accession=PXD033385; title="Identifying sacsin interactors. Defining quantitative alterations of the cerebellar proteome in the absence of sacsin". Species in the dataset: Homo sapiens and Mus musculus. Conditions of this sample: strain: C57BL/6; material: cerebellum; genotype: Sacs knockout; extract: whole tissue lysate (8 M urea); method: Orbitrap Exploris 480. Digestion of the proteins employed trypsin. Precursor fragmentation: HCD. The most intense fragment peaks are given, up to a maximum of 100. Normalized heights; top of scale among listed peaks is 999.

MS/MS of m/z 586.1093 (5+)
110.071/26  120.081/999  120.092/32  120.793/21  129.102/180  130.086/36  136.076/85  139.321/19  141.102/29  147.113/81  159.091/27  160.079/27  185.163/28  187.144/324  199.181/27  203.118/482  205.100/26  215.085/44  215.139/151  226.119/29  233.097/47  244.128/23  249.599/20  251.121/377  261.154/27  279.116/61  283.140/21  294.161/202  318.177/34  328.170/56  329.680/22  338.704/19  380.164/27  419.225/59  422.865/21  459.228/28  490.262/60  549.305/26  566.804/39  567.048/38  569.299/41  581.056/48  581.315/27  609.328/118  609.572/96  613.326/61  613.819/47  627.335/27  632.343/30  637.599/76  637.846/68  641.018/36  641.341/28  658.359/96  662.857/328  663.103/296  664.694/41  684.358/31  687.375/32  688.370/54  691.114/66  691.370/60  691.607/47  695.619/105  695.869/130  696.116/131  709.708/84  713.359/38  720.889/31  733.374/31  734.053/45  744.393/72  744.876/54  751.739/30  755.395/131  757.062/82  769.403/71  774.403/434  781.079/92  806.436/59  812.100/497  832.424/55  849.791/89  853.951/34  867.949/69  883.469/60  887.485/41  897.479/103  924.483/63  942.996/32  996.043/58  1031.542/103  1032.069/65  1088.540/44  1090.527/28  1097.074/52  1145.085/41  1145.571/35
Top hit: FMTLLGHSRPIWYVGRDPAAAPATGNK (prob. 99%)
Mods: none; Theoretical neutral mass: 2925.5072 Da; Precursor mass error: +1.0 ppm; Intensity explained: 57%; From protein: 2-oxoglutarate dehydrogenase-like, mitochondrial (Ogdhl, E9Q7L0); Location: 978-1004; Neutral mass: 2925.510 Da; Order not fixed by the main ion series: F1-M2, H7-W12, G15-D17
Annotated peaks: imm F = 120.081; y23+++ = 812.100; y22+++ = 774.403; a2 = 251.121; y14++ = 662.857; internal TL-CO = 187.144; y6++ = 294.161; y1-H2O = 129.102; internal TL = 215.139; y21+++ = 755.395; y10 = 897.479; y7 = 658.359; y24+++ = 849.791; imm Y = 136.076; b18+++ = 709.708; b20+++ = 757.062; y1 = 147.113; y15++ = 744.393; b2 = 279.116; y13++ = 613.326; y25+++ = 883.469; y5 = 490.262; y4 = 419.225; internal MT = 233.097; internal MT-H2O = 215.085; y6-H2O = 569.299; y1-NH3 = 130.086; y3 = 318.177; b3 = 380.164; y2 = 261.154; imm W = 159.091; imm H = 110.071; internal MT-CO = 205.100; y2-NH3 = 244.128; y7++ = 329.680